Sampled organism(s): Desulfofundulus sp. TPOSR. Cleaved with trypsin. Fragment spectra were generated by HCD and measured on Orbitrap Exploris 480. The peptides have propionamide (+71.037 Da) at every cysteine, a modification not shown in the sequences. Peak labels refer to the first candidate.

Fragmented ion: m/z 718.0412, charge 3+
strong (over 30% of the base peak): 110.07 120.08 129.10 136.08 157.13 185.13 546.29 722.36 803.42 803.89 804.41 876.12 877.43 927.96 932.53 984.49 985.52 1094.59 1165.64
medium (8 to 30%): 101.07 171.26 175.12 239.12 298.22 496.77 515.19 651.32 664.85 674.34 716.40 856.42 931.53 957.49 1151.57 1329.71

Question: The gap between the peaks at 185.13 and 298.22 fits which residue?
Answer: The residue matching the gap of 113.09 is leucine or isoleucine (L/I), residue mass 113.08.

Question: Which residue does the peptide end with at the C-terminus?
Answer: Arginine, symbol R.

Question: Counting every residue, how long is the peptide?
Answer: Its length is 18 residues.

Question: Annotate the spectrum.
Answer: 120.08: imm. F, 136.08: imm. Y, 157.13: a2+, 175.12: y1+, 185.13: b2+, 298.22: b3+, 546.29: y4+, 664.85: y11++, 716.40: y6+, 722.36: y12++, 803.42: y7+, 803.89: y13++, 877.43: y14++, 927.96: y15++, 931.53: y8+, 984.49: y16++, 1094.59: y9+, 1165.64: y10+

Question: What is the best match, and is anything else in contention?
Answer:
* ALLTFYDYAYKSGIIEER: 99%

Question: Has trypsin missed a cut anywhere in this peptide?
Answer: Missed sites: 1, after K11.

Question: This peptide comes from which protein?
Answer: Chorismate dehydratase (mqnA, A0A1M6J657, Desulfofundulus thermosubterraneus), residues 254 to 271.

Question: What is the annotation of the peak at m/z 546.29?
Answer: The ion y4+ accounts for m/z 546.29: the last 4 residues (IEER), charge 1+.